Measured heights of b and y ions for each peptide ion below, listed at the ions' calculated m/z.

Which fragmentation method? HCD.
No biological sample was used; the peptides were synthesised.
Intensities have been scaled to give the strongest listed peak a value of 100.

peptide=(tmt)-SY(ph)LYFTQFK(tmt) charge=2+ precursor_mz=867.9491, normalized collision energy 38
317.202 46 b1
376.276 100 y1
523.344 77 y2
560.232 44 b2
651.403 44 y3
673.316 61 b3
752.450 69 y4
836.379 74 b4
899.519 49 y5
983.448 39 b5
1062.582 33 y6
1084.495 8 b6
1175.666 14 y7
1212.554 14 b7
1359.622 9 b8
1418.696 3 y8

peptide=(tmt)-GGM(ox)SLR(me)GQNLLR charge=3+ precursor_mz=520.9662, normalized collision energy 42
175.119 100 y1
287.192 10 b1
288.203 11 y2
344.213 26 b2
401.287 10 y3
431.244 2 b6^2
435.767 8 y7^2
491.249 10 b3
492.309 100 y8^2
515.330 17 y4
523.784 5 b8^2
535.825 68 y9^2
578.281 13 b4
580.806 16 b9^2
609.343 6 y10^2
637.348 5 b10^2
643.389 10 y5
693.890 2 b11^2
700.410 47 y6

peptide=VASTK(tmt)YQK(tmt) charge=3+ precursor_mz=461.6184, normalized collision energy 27
171.113 22 b2
358.729 6 b5^2
376.276 42 y1
504.334 37 y2
512.831 33 y4^2
563.355 24 y5^2
606.871 100 y6^2
642.390 24 y7^2
667.398 46 y3

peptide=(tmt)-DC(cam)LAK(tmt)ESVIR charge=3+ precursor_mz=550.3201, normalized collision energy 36
175.119 99 y1
288.203 5 y2
345.197 25 b1
387.271 2 y3
474.303 28 y4
480.806 6 y6^2
505.228 18 b2
516.324 14 y7^2
523.807 26 b5^2
572.866 13 y8^2
588.328 46 b6^2
603.346 8 y5
618.312 13 b3
631.844 89 b7^2
652.882 51 y9^2
681.379 100 b8^2
689.349 8 b4
737.921 63 b9^2
960.604 3 y6
1031.641 3 y7
1262.682 4 b7

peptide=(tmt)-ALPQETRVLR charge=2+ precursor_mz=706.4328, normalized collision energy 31
175.119 65 y1
288.203 6 y2
301.207 61 b1
387.271 10 y3
414.291 100 b2
499.791 19 y8^2
513.301 8 b7^2
543.373 3 y4
556.333 17 y9^2
562.835 8 b8^2
619.377 24 b9^2
639.403 8 b4
644.420 43 y5
768.445 49 b5
773.463 2 y6
869.493 4 b6
901.521 3 y7
998.574 80 y8
1025.594 6 b7
1111.658 16 y9
1124.662 5 b8
1237.747 53 b9